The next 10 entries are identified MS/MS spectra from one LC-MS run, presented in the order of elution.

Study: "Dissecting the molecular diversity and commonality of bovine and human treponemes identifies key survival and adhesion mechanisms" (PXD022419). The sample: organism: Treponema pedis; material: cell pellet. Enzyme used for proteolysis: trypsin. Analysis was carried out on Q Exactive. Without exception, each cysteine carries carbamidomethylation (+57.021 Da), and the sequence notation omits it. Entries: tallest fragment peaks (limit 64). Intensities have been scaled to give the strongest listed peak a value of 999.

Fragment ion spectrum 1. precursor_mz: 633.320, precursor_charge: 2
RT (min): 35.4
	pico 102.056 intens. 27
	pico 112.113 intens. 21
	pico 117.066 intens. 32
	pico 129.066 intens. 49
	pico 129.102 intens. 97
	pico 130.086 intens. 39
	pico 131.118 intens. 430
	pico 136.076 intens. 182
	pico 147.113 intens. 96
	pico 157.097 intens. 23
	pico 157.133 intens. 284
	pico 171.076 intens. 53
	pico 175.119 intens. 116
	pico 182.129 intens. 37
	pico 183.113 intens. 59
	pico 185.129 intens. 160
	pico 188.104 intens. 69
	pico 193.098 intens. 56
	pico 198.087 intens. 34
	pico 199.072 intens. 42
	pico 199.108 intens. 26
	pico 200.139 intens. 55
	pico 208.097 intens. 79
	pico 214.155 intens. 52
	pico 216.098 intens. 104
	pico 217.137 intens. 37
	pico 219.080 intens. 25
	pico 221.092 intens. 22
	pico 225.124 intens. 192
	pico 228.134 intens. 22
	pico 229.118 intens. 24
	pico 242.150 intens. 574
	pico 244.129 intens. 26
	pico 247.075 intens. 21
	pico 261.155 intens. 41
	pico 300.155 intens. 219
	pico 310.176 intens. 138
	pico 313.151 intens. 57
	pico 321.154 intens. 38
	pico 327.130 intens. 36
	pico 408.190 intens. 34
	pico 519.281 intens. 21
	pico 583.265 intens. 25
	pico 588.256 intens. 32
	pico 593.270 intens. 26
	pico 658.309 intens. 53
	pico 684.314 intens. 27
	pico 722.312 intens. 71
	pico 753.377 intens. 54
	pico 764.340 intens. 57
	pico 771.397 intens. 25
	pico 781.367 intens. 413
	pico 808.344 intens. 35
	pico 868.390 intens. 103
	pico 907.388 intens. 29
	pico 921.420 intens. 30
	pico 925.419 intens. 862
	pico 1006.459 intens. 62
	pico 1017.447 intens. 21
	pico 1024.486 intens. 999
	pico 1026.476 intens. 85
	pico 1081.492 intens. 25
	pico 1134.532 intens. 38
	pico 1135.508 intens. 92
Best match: LQVGSPTNMYR
How sure: confident
Peak identities: 129.10 internal VG-CO; 136.08 imm. Y; 157.10 internal VG; 175.12 y1; 188.10 internal TN-CO; 198.09 internal TN-H2O; 199.11 internal PT; 200.14 internal QV-CO; 214.16 a2; 216.10 internal TN; 225.12 b2-NH3; 228.13 internal QV; 242.15 b2; 244.13 internal VGS; 313.15 internal PTN; 321.15 y2-NH3; 583.27 y4; 684.31 y5; 764.34 y6-NH3; 781.37 y6; 868.39 y7; 925.42 y8; 1024.49 y9; 1134.53 y10-H2O; 1135.51 y10-NH3

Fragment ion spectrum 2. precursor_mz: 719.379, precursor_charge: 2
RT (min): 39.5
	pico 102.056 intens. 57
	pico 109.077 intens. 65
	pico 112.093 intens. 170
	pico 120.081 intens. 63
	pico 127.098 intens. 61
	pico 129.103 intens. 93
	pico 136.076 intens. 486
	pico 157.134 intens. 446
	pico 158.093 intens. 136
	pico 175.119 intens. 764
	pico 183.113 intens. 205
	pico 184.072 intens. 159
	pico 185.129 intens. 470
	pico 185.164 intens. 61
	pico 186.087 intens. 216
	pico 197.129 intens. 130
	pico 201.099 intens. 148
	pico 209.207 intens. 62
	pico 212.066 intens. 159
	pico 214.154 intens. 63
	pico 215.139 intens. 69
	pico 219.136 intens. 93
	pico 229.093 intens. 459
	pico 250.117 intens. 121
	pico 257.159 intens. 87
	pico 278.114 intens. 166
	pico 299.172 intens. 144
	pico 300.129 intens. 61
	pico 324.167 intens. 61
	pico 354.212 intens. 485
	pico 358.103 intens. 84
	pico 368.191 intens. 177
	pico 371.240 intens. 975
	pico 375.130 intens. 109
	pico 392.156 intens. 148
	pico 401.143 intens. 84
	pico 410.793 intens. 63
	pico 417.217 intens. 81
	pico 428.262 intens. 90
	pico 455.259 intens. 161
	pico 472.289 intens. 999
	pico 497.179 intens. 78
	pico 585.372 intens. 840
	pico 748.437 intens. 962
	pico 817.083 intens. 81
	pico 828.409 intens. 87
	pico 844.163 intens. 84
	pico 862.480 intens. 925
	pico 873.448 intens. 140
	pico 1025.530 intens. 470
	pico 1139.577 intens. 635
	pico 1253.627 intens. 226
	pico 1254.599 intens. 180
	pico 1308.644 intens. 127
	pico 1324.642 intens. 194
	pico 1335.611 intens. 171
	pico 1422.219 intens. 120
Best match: IANNYNYITPVR
How sure: confident
Peak identities: 136.08 imm. Y; 157.13 a2; 158.09 y1-NH3; 175.12 y1; 185.13 b2; 186.09 internal AN; 197.13 internal PV; 201.10 internal NN-CO; 215.14 internal IT; 229.09 internal NN; 250.12 internal NY-CO; 257.16 y2-NH3; 278.11 internal NY; 299.17 b3; 300.13 internal ANN; 354.21 y3-NH3; 371.24 y3; 392.16 internal NNY; 455.26 y4-NH3; 472.29 y4; 585.37 y5; 748.44 y6; 862.48 y7; 1139.58 y9; 1253.63 y10

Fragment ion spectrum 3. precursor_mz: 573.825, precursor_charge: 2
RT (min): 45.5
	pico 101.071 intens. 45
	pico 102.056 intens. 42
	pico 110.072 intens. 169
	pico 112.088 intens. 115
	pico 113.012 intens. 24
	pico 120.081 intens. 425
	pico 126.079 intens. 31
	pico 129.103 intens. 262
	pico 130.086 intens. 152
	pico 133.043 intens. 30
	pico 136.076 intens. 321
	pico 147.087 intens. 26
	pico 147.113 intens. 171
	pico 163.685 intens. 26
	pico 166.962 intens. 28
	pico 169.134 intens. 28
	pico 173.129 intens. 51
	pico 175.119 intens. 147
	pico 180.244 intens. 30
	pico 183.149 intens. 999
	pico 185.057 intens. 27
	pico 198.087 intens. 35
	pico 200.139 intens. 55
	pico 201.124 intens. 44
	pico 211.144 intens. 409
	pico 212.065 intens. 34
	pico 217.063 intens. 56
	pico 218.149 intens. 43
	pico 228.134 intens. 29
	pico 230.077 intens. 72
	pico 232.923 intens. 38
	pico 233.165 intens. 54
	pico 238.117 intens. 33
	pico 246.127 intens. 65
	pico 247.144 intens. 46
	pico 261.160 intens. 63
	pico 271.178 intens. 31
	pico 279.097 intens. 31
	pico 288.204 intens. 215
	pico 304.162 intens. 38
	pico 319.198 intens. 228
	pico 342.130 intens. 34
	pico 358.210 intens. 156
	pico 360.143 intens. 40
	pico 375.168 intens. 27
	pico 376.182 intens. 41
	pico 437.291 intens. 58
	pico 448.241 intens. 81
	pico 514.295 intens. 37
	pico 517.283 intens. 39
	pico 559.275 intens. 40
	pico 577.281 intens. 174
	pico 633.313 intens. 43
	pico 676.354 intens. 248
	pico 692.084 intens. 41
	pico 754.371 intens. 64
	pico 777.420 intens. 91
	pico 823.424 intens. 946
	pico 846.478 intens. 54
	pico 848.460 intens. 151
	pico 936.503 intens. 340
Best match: IPIFVEETAK
How sure: confident
Peak identities: 102.06 imm. E; 120.08 imm. F; 129.10 y1-H2O; 130.09 y1-NH3; 147.11 y1; 183.15 a2; 200.14 y2-H2O; 201.12 y2-NH3; 211.14 b2; 218.15 y2; 233.17 internal IF-CO; 247.14 internal FV; 261.16 internal IF; 319.20 y3; 342.13 internal EET-H2O; 358.21 internal PIF; 360.14 internal EET; 448.24 y4; 517.28 y9²⁺; 559.28 y5-H2O; 577.28 y5; 676.35 y6; 823.42 y7; 936.50 y8

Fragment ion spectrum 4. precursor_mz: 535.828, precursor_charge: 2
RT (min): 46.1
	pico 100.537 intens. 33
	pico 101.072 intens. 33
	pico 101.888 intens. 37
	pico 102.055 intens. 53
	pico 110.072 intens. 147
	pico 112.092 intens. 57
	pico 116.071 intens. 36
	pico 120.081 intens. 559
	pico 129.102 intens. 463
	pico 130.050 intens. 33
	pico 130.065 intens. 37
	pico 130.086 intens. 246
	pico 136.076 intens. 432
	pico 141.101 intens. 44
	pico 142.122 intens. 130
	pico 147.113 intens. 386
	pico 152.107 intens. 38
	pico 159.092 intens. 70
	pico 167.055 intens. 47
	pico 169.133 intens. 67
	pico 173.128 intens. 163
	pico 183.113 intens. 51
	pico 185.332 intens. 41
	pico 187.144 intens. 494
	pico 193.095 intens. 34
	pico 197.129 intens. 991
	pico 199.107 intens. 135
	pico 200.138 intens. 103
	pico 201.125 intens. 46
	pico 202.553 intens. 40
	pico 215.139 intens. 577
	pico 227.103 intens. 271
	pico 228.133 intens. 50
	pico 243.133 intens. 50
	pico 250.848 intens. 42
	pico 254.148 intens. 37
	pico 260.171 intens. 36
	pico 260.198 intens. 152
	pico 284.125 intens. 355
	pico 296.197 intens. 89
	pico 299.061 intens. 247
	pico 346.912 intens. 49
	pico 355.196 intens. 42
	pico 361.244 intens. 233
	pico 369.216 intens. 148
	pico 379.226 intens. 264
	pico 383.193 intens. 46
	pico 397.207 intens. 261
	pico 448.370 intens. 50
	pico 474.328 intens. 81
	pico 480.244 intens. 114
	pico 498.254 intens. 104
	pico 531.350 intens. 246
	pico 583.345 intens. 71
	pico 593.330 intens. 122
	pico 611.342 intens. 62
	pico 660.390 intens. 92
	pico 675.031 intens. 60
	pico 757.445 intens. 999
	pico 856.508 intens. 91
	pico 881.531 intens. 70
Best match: ITVPEGLTLK
How sure: confident
Peak identities: 102.06 imm. E; 129.10 y1-H2O; 130.09 y1-NH3; 147.11 y1; 173.13 internal TV-CO; 183.11 internal TV-H2O; 187.14 a2; 197.13 b2-H2O; 199.11 internal PE-CO; 201.13 internal TV; 215.14 b2; 227.10 internal PE; 260.20 y2; 284.13 internal PEG; 296.20 b3-H2O; 361.24 y3; 379.23 y7²⁺; 383.19 internal VPEG; 397.21 internal PEGL; 474.33 y4; 498.25 internal PEGLT; 531.35 y5; 611.34 internal PEGLTL; 660.39 y6; 757.45 y7; 856.51 y8

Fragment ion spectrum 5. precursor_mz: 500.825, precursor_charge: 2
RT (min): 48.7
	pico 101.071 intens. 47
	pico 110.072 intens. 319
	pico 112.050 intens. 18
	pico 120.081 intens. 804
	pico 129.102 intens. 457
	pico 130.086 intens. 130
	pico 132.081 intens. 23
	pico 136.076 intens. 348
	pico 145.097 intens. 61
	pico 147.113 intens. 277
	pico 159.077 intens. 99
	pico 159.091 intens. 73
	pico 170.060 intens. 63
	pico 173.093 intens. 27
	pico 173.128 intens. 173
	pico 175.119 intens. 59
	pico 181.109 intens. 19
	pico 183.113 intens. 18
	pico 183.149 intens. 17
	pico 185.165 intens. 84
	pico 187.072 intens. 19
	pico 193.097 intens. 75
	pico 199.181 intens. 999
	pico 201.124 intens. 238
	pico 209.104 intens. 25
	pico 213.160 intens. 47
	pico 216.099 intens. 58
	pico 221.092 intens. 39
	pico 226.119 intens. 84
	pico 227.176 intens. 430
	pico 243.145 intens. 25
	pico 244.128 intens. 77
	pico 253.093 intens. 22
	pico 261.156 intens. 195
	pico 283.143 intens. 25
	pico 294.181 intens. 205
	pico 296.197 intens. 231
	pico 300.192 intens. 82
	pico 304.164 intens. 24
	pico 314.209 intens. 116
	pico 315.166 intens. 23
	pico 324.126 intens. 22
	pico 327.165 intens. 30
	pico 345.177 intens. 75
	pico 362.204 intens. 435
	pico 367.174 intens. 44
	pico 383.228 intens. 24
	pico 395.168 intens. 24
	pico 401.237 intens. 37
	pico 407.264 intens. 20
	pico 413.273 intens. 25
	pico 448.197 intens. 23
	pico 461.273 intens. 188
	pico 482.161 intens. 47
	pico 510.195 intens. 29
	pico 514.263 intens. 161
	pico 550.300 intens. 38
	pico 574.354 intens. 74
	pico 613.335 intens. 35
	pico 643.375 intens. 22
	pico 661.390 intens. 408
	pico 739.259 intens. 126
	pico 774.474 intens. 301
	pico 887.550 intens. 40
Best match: LLISLVTNK
How sure: confident
Peak identities: 129.10 y1-H2O; 130.09 y1-NH3; 147.11 y1; 173.13 internal IS-CO; 183.11 internal IS-H2O; 185.17 internal LV-CO; 199.18 a2; 201.12 internal IS; 213.16 internal LV; 216.10 internal TN; 227.18 b2; 243.15 y2-H2O; 244.13 y2-NH3; 261.16 y2; 296.20 internal LIS-H2O; 300.19 internal SLV; 314.21 internal LIS; 315.17 internal VTN; 345.18 y3-NH3; 362.20 y3; 401.24 internal SLVT; 413.27 internal ISLV; 461.27 y4; 574.35 y5; 643.38 y6-H2O; 661.39 y6; 774.47 y7; 887.55 y8
Apparently also in the isolation window: DAAHDGGDFVGYFK, charge 3, m/z 500.23; its peaks: 187.07 b2; 294.18 y2; 395.17 b4; 510.20 b5; 514.26 y4; 613.34 y5

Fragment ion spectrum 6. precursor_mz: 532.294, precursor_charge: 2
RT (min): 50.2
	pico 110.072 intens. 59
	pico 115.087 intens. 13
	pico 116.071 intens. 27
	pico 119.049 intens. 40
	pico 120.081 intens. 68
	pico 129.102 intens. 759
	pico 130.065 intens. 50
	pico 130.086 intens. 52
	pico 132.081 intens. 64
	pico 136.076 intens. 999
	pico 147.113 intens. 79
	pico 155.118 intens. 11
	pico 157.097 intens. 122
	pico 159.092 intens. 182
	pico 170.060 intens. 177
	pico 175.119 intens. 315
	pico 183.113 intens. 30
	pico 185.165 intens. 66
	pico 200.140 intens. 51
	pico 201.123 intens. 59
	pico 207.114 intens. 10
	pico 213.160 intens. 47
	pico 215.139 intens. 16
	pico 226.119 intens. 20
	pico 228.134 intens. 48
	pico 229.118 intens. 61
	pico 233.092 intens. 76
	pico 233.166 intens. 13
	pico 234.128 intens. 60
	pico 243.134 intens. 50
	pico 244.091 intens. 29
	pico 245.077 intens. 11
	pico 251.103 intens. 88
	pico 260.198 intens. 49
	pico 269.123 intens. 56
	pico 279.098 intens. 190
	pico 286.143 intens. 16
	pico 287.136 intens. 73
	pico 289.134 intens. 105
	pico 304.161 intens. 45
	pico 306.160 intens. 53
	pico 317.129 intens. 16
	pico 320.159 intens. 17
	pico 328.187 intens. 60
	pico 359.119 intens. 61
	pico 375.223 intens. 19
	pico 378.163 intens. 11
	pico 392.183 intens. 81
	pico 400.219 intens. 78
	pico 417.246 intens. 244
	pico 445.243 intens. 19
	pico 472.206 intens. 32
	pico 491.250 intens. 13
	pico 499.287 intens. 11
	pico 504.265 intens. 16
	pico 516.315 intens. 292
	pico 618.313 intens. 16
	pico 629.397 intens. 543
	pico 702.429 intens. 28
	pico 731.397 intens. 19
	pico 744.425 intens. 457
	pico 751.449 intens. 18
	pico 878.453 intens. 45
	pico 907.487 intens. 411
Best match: GVYDLVLER
How sure: confident
Peak identities: 129.10 a2; 136.08 imm. Y; 157.10 b2; 175.12 y1; 185.17 internal LV-CO; 201.12 internal DL-CO; 213.16 internal LV; 215.14 internal LE-CO; 229.12 internal DL; 243.13 internal LE; 251.10 internal YD-CO; 279.10 internal YD; 287.14 y2-NH3; 304.16 y2; 320.16 b3; 328.19 internal DLV; 378.16 internal VYD; 392.18 internal YDL; 400.22 y3-NH3; 417.25 y3; 445.24 y7-H2O²⁺; 491.25 internal VYDL; 499.29 y4-NH3; 516.32 y4; 629.40 y5; 744.43 y6; 907.49 y7
Apparently also in the isolation window: WFLNEDIK, charge 2, m/z 532.78; its peaks: 147.11 y1; 260.20 y2; 375.22 y3; 504.27 y4; 618.31 y5; 731.40 y6

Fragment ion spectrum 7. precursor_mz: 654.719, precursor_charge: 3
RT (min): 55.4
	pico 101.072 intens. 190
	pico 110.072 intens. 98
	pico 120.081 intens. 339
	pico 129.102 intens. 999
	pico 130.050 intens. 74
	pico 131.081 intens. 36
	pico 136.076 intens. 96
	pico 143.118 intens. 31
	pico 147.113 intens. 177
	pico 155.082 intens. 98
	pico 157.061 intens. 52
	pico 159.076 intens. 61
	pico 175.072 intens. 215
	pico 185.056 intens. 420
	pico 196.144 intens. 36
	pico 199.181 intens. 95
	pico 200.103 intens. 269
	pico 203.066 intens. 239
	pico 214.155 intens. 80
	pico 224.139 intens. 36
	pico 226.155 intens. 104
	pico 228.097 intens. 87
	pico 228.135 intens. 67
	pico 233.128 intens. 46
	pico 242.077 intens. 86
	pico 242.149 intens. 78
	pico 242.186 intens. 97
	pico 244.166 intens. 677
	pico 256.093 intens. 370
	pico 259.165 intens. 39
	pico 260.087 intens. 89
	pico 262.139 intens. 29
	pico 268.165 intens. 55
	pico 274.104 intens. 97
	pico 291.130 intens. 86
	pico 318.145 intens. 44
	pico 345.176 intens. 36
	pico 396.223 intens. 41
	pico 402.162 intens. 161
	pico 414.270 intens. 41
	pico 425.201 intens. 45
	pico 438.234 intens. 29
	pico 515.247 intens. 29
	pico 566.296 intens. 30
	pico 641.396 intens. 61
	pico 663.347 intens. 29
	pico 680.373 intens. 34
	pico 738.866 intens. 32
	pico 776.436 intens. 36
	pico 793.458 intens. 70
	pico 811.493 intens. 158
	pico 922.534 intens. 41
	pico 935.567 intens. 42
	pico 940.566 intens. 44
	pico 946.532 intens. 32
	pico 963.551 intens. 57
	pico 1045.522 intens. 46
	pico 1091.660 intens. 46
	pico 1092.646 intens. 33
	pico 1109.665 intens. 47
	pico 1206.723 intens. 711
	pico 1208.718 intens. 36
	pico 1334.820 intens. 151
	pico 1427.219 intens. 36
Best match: DSAQIIKPGIQGLNLGLPK
How sure: confident
Peak identities: 101.07 imm. Q; 129.10 y1-H2O; 131.08 internal SA-CO; 147.11 y1; 155.08 internal PG; 159.08 internal SA; 175.07 a2; 185.06 b2-H2O; 200.10 internal AQ; 203.07 b2; 214.16 internal QI-CO; 226.16 y2-H2O; 228.14 internal LN; 242.15 internal QI; 242.19 internal IK; 244.17 y2; 256.09 b3-H2O; 268.17 internal PGI; 274.10 b3; 396.22 internal PGIQ; 402.16 b4; 414.27 y4; 515.25 b5; 641.40 y6; 811.49 y8; 922.53 y9-NH3; 1092.65 y11-NH3; 1109.67 y11; 1206.72 y12; 1334.82 y13

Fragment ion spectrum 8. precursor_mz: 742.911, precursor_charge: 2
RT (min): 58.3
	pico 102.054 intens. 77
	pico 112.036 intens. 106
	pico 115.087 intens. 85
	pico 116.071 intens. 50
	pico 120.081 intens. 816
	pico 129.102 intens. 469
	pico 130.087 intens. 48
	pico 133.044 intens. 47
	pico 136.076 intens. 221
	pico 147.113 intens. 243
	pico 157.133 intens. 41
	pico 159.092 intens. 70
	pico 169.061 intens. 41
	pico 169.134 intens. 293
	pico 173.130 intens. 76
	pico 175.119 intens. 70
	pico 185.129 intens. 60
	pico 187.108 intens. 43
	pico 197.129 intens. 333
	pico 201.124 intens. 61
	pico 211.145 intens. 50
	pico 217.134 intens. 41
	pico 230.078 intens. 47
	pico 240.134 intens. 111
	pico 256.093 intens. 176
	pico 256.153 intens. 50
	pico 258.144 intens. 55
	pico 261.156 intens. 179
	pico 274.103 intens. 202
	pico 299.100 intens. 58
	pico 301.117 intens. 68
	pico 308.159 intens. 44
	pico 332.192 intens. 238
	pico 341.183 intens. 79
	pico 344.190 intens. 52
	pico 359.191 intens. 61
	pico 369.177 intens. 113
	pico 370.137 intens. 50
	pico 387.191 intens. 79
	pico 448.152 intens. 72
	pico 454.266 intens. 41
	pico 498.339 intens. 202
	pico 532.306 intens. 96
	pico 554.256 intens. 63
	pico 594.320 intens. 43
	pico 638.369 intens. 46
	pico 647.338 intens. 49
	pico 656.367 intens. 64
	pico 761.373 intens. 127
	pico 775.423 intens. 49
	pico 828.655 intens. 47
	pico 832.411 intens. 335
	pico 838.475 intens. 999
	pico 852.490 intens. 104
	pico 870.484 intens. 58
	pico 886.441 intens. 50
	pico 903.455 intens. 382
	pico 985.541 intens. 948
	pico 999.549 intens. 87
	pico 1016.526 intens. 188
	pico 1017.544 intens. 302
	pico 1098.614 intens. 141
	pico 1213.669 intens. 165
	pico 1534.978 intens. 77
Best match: EGSLIFPNEPLIR
How sure: confident
Peak identities: 102.05 a1; 120.08 imm. F; 169.06 b2-H2O; 173.13 internal SL-CO; 175.12 y1; 201.12 internal SL; 211.15 internal PL; 256.09 b3-H2O; 274.10 b3; 359.19 a4; 369.18 b4-H2O; 387.19 b4; 498.34 y4; 647.34 b6; 838.48 y7; 985.54 y8; 1098.61 y9
Apparently also in the isolation window: EKLGVEITFPVIAANDSIANK, charge 3, m/z 743.74; its peaks: 147.11 y1; 258.14 b2; 261.16 y2; 332.19 y3; 532.31 y5; 761.37 y7; 832.41 y8; 903.46 y9

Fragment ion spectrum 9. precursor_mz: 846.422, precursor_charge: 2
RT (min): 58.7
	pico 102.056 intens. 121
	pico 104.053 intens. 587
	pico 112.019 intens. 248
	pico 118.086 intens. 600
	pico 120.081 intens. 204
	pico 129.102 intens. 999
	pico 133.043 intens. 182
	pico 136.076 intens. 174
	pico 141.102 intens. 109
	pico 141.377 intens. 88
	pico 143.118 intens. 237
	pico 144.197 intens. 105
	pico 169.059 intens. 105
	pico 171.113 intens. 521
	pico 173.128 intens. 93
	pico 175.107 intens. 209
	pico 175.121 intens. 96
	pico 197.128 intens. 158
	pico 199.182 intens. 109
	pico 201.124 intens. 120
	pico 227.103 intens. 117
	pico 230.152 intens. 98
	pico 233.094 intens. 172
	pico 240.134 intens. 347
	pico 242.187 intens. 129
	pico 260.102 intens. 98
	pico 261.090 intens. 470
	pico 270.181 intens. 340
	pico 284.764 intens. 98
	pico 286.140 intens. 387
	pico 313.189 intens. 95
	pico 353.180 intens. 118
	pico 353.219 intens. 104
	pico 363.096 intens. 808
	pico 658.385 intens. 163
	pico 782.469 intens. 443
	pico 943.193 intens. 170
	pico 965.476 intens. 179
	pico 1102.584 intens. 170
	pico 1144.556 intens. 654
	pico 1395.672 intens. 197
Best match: IKELQAVCSDLMEGV
How sure: probable
Peak identities: 102.06 imm. E; 104.05 imm. M; 118.09 y1; 133.04 imm. C(cam); 175.11 y2; 242.19 b2; 286.14 y3-H2O; 353.22 b3-H2O; 363.10 internal CSD; 782.47 b7; 1144.56 b10

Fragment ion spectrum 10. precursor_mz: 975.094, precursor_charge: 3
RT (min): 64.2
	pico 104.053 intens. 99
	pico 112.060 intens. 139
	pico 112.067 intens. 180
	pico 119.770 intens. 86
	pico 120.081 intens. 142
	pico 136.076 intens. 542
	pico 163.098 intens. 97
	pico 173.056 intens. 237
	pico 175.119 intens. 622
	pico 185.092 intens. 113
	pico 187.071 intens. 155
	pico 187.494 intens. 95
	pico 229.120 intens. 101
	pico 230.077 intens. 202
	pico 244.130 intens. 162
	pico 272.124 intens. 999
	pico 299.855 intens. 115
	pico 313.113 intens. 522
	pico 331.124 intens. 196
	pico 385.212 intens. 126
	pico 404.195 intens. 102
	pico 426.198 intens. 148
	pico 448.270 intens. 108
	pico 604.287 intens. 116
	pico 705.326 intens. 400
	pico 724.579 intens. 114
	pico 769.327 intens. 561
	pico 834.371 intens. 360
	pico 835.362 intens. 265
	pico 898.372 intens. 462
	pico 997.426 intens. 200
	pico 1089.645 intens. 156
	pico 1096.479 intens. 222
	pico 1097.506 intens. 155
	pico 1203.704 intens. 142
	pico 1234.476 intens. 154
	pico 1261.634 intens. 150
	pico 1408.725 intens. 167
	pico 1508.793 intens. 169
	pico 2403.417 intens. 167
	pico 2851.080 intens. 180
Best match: DGVIDVGEAQTMETTTDYVEGM(ox)QFDR
How sure: probable
Peak identities: 104.05 imm. M; 120.08 imm. F; 136.08 imm. Y; 173.06 b2; 175.12 y1; 187.07 internal GE; 229.12 internal ID; 244.13 a3; 272.12 b3; 385.21 b4; 769.33 y6; 834.37 y7-CH4SO; 898.37 y7; 997.43 y8